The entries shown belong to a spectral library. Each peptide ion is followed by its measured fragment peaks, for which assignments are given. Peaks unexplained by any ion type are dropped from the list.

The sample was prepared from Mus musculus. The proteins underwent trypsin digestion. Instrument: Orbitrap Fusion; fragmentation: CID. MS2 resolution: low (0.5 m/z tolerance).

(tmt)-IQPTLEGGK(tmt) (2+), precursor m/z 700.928
- 315.32 (39) a(1)
- 343.31 (46) b(1)
- 376.39 (9) y(1)
- 471.38 (100) b(2)
- 490.46 (48) y(3)
- 530.13 (11) y(8)²⁺
- 692.12 (94) precursor-H2O²⁺
- 911.60 (18) b(6)
- 930.68 (92) y(7)
- 1041.64 (21) y(8)-NH3
- 1058.69 (49) y(8)
ID confidence: 99%

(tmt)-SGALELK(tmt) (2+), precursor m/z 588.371
- 289.34 (11) a(1)
- 317.29 (24) b(1)
- 359.36 (6) y(1)-NH3
- 374.25 (16) b(2)
- 376.39 (58) y(1)
- 417.43 (18) a(3)
- 445.38 (45) b(3)
- 489.46 (86) y(2)
- 530.42 (6) a(4)
- 558.52 (45) b(4)
- 579.42 (69) precursor-H2O²⁺
- 600.60 (5) y(3)-H2O
- 618.48 (47) y(3)
- 619.50 (4) y(3)+i
- 687.46 (100) b(5)
- 688.53 (5) b(5)+i
- 731.62 (38) y(4)
- 772.60 (4) a(6)
- 800.55 (35) b(6)
- 802.64 (21) y(5)
- 859.68 (34) y(6)
ID confidence: 99%

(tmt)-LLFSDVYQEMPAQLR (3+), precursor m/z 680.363
- 288.34 (8) y(2)
- 487.10 (9) y(8)²⁺
- 534.43 (21) b(7)²⁺
- 568.39 (12) y(9)²⁺
- 584.40 (85) y(5)
- 585.36 (16) y(5)+i
- 598.35 (10) b(8)²⁺
- 662.92 (100) b(9)²⁺
- 674.59 (15) precursor-H2O³⁺
- 715.48 (27) y(6)
- 728.37 (16) b(10)²⁺
- 844.60 (22) y(7)
- 904.71 (52) b(6)
- 905.68 (9) b(6)+i
- 933.28 (14) b(14)²⁺
- 1067.81 (19) b(7)
- 1455.96 (13) b(10)
ID confidence: 99%